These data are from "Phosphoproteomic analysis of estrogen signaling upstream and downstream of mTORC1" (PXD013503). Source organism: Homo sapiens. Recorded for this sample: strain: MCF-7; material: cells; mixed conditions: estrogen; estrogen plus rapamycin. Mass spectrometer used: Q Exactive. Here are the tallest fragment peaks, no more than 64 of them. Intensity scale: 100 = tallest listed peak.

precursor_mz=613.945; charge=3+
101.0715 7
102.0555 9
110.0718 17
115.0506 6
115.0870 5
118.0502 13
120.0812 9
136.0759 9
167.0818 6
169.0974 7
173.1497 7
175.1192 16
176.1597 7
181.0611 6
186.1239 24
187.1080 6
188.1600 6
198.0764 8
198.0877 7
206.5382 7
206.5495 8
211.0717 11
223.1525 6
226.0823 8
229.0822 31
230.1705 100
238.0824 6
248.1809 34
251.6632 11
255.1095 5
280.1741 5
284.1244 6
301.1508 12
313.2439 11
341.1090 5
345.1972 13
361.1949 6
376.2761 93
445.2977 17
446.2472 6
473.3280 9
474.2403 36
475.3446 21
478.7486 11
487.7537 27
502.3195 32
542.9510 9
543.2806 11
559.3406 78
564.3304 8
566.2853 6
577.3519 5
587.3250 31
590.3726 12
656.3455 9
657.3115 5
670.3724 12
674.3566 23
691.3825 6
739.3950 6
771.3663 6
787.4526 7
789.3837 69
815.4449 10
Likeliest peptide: [TMT6plex]-DELSDVS[Phospho]QGGS[Phospho]K[TMT6plex] [confident, 99%]
Modifications: a TMT 6/10/11-plex tag on the N-terminus, phosphorylation on S7, phosphorylation on S11 and a TMT 6/10/11-plex tag on K12
Calculated monoisotopic mass: 1838.8106 Da
Intensity explained: 47%
Taxon: Homo sapiens
Neutral mass: 1838.813 Da
Assignments: 376.28 [y1]; 657.31 [y4]; 345.20 [b1]; 474.24 [b2]; 587.33 [b3]; 674.36 [b4]; 789.38 [b5]; 445.30 [y2-H3PO4]; 223.15 [y2-H3PO4++]; 502.32 [y3-H3PO4]; 251.66 [y3-H3PO4++]; 280.17 [y4-H3PO4++]; 656.35 [b4-H2O]; 771.37 [b5-H2O]; 446.25 [a2]; 115.05 [GG internal]; 101.07 [Imm-Q]; 102.06 [Imm-E]; 230.17 [cleaved tag]